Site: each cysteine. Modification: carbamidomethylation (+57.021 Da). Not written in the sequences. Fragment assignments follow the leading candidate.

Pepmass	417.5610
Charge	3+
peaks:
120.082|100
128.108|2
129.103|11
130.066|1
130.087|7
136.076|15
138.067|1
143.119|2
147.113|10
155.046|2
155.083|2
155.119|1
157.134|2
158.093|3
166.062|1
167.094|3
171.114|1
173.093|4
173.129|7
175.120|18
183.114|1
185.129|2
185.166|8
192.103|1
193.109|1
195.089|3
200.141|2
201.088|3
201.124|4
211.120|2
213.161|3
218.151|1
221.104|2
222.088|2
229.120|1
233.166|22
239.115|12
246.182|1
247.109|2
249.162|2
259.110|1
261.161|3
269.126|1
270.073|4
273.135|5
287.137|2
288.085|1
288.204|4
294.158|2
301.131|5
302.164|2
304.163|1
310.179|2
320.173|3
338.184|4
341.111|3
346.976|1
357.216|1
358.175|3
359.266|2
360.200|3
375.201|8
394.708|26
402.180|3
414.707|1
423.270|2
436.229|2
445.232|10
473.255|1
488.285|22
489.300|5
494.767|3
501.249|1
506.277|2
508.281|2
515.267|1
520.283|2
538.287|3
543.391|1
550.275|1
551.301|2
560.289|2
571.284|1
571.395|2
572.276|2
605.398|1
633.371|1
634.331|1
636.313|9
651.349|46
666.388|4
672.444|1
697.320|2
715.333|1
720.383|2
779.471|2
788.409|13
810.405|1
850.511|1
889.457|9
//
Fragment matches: {"147.113": "y1", "310.179": "y2", "423.270": "y3", "538.287": "y4", "666.388": "y5", "779.471": "y6", "850.511": "y7", "229.120": "b2", "414.707": "b8 2+", "129.103": "y1-H2O", "130.087": "y1-NH3", "520.283": "y4-H2O", "810.405": "b8-H2O", "201.124": "a2", "136.076": "immonium Y"}
Proposed peptide: [+27.9949]-ISGDALKDLYK (confidence 0.25); IS[+27.9949]GDALKDLYK (confidence 0.10)
Neutral mass: 1249.661 Da

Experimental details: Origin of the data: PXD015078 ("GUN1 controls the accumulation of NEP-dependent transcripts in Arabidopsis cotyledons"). Sample organism: Arabidopsis thaliana. Experimental condition: strain: Col-0; genotype: wild type; material: seedlings (cotyledons); treatment: none (no lincomycin); time: 6 days after sowing; extract: soluble protein fraction. Proteins were digested with trypsin. MS used: Q Exactive.